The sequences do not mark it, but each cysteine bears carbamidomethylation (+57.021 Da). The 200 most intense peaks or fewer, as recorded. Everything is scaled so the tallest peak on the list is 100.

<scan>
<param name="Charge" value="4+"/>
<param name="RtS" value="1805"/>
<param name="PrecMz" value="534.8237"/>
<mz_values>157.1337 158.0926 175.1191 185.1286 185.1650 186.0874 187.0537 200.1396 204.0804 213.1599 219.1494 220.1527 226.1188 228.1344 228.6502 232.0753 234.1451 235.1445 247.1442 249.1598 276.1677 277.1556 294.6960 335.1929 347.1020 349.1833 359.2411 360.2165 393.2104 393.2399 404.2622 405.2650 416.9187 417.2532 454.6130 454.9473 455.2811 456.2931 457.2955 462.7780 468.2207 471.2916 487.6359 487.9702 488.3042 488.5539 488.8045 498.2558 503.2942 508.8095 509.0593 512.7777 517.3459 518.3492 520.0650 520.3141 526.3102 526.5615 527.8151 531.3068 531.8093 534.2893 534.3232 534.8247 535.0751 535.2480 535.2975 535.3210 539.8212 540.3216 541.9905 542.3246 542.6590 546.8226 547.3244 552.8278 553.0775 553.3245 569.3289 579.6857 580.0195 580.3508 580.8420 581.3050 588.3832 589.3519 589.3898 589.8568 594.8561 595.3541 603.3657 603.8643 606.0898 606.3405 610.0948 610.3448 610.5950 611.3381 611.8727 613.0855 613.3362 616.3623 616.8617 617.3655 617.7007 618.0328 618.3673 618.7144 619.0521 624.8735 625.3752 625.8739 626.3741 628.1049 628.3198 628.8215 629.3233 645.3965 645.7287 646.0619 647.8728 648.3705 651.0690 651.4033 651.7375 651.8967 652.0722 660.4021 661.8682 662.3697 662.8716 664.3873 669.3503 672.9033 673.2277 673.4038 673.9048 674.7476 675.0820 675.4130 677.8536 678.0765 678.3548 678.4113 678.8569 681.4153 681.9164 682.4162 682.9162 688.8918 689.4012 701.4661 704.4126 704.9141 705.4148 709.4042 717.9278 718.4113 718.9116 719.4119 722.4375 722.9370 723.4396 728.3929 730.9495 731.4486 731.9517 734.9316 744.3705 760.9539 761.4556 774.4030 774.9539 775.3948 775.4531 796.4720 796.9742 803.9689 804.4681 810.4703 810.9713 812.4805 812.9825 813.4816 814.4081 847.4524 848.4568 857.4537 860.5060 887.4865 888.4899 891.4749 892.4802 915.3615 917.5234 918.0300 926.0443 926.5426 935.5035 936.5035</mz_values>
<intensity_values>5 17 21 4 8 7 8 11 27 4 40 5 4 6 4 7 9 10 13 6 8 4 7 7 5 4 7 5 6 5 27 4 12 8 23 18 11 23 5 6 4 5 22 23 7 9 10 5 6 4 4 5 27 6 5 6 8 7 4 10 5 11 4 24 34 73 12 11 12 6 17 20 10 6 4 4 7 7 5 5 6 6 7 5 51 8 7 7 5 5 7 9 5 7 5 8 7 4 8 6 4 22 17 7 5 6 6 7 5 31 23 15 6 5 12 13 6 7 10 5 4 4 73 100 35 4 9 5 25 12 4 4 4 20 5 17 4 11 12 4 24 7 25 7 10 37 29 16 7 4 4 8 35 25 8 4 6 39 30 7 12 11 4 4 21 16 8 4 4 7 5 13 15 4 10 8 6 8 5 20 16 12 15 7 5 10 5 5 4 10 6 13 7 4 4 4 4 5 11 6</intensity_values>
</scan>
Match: NAPSGLNRRLVGSIIAIKTR, probability 0.99
Mods: none | Precursor error: +0.3 ppm | Bonds covered: 10 of 19 | Order not fixed by the main ion series: S4-S13
Ion assignments: a2+ at 158.09, y1+ at 175.12, b2+ at 186.09, y2+ at 276.17, y5++ at 294.70, y3+ at 404.26, y3+ iso1 at 405.27, y9-NH3++ at 471.29, y18++++ at 488.55, y18++++ iso1 at 488.80, y4+ at 517.35, y4+ iso1 at 518.35, b10-H2O++ at 531.31, b10-H2O++ iso1 at 531.81, p++++ at 534.82, p++++ iso1 at 535.08, p++++ iso2 at 535.32, b11-H2O++ at 580.84, y5+ at 588.38, y5+ iso1 at 589.39, y17+++ at 618.71, y17+++ iso1 at 619.05, y18+++ at 651.07, y18+++ iso1 at 651.40, y18+++ iso2 at 651.74, y18+++ iso3 at 652.07, b13++ at 661.87, b13++ iso1 at 662.37, b13++ iso2 at 662.87, y19+++ at 674.75, y19+++ iso1 at 675.08, y19+++ iso2 at 675.41, y6+ at 701.47, b14-H2O++ at 709.40, b14++ at 718.41, b14++ iso1 at 718.91, b14++ iso2 at 719.41, b15++ at 774.95, b15++ iso1 at 775.45, b16++ at 810.47, b16++ iso1 at 810.97
Probable second peptide in the scan: FVVGSSHIYLYTSK, 3+, precursor 534.28. Ions: y2+ at 234.15, b2+ at 247.14, y3+ at 335.19, y4+ at 498.26, y5+ at 611.34, y6+ at 774.40, y7+ at 887.49

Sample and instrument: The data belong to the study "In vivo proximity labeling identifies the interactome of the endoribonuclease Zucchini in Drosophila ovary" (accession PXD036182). This one is from Drosophila melanogaster. Proteins were cut into peptides with trypsin. Recorded with HCD fragmentation (instrument: Orbitrap Eclipse).